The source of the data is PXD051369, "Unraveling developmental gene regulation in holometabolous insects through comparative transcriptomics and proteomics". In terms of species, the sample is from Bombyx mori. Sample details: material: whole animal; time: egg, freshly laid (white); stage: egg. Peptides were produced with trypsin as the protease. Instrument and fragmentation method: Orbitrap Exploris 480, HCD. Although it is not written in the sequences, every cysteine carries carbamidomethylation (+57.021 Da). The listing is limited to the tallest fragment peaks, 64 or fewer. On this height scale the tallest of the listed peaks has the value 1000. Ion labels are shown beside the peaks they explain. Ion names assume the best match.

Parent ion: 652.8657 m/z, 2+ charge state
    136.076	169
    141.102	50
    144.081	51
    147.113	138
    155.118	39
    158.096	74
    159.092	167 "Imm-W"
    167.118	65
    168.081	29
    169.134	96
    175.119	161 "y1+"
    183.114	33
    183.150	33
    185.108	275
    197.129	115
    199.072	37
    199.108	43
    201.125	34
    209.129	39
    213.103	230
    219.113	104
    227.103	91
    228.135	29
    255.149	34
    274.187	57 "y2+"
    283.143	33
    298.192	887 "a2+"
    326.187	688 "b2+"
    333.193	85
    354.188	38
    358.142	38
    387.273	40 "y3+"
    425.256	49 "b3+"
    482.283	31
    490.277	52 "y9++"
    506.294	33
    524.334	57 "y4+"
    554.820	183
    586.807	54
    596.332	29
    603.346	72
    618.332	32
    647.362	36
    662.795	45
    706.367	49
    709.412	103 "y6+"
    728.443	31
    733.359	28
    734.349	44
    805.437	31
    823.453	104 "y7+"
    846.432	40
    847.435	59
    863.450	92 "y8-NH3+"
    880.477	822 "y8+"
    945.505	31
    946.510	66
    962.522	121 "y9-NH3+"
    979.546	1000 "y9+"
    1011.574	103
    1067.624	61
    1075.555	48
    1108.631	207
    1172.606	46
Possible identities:
1) [Delta:H(2)C(2)]-LWVGNGQHIVR [60%]
2) something unlisted [40%]